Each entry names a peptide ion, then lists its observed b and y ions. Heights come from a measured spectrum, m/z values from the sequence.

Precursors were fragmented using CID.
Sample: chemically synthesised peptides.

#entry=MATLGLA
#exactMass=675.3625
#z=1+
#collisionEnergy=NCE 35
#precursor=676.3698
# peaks
304.1326 = 29 <b3>
373.2445 = 72 <y4>
417.2166 = 87 <b4>
474.2381 = 261 <b5>
545.3293 = 14 <y6>
587.3221 = 999 <b6>
$$$$

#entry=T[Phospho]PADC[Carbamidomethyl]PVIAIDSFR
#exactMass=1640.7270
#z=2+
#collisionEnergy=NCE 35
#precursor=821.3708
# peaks
279.0740 = 20 <b2>
322.1874 = 80 <y2>
350.1112 = 50 <b3>
409.2194 = 210 <y3>
411.2294 = 30 <y7^2>
460.7636 = 10 <y8^2>
465.1381 = 140 <b4>
509.2900 = 80 <y9^2>
524.2463 = 539 <y4>
589.3054 = 250 <y10^2>
625.1688 = 70 <b5>
637.3304 = 270 <y5>
646.8188 = 270 <y11^2>
682.3373 = 200 <y12^2>
708.3675 = 999 <y6>
722.2215 = 170 <b6>
730.8638 = 210 <y13^2>
920.5200 = 20 <y8>
934.3740 = 120 <b8>
1005.4111 = 60 <b9>
1017.5728 = 559 <y9>
1118.4951 = 200 <b10>
1177.6034 = 509 <y10>
1233.5221 = 70 <b11>
1292.6304 = 410 <y11>
1363.6675 = 40 <y12>
1460.7202 = 10 <y13>
1467.6226 = 20 <b13>
$$$$

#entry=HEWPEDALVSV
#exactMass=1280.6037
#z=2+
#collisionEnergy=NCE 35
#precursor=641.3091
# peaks
205.1183 = 113 <y2>
304.1867 = 62 <y3>
340.1454 = 21 <b5^2>
397.6588 = 299 <b6^2>
417.2708 = 31 <y4>
433.1774 = 41 <b7^2>
453.1881 = 103 <b3>
488.3079 = 21 <y5>
489.7194 = 196 <b8^2>
539.2536 = 762 <b9^2>
550.2408 = 51 <b4>
582.7697 = 999 <b10^2>
679.2834 = 31 <b5>
732.3774 = 31 <y7>
794.3104 = 21 <b6>
829.4302 = 41 <y8>
865.3475 = 51 <b7>
978.4316 = 206 <b8>
1077.5000 = 443 <b9>
$$$$

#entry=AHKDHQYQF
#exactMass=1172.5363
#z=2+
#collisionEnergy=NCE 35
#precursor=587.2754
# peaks
209.1033 = 230 <b2>
294.1448 = 50 <y2>
337.1983 = 30 <b3>
359.1750 = 10 <b6^2>
440.7067 = 40 <b7^2>
452.2252 = 70 <b4>
457.2082 = 70 <y3>
483.2274 = 20 <y7^2>
504.7359 = 999 <b8^2>
551.7569 = 120 <y8^2>
717.3427 = 130 <b6>
722.3256 = 60 <y5>
837.3526 = 90 <y6>
880.4060 = 170 <b7>
965.4476 = 210 <y7>
$$$$